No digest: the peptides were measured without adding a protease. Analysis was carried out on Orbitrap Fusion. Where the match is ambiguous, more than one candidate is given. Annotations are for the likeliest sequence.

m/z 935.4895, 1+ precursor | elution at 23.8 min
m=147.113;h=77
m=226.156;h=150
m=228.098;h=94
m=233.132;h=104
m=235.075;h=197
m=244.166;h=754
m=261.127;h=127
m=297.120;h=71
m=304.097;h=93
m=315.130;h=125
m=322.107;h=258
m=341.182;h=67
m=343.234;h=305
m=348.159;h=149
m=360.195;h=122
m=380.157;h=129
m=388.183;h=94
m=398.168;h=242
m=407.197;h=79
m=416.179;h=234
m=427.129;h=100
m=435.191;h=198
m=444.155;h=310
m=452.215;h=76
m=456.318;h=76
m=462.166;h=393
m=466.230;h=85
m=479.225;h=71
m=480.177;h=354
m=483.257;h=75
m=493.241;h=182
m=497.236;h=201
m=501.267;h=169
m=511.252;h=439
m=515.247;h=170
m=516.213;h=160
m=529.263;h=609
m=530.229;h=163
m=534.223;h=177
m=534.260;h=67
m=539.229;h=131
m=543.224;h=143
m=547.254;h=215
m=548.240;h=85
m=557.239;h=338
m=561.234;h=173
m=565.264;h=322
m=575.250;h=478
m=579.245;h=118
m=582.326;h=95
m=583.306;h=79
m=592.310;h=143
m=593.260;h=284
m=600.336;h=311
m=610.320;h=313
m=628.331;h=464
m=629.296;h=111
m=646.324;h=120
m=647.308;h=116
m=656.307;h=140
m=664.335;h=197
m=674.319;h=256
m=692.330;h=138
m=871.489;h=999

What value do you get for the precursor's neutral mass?
From (m/z − 1.00728) × 1 we get 934.482 Da.

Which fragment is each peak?
precursor-64: 871.489
y2: 244.166
b6-64: 529.263
b6-18: 575.250
b7-64: 628.331
b5-18: 462.166
b5: 480.177
a6: 565.264
y3: 343.234
b6: 593.260
int(SSM(ox)): 322.107
b7-18: 674.319
b5-64: 416.179
int(SSM(ox)I): 435.191
a7: 664.335
y2-18: 226.156
int(SM(ox)I): 348.159
b7: 692.330
b4-18: 315.130
int(M(ox)IV): 360.195
int(SSM(ox)-18): 304.097
y1: 147.113
y4: 456.318

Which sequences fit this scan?
GTSSM(ox)IVPK
Confidence: 99%
Lower-ranked matches: nothing close

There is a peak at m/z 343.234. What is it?
At m/z 343.234 the ion is y3, which denotes the last 3 residues (VPK), charge 1+.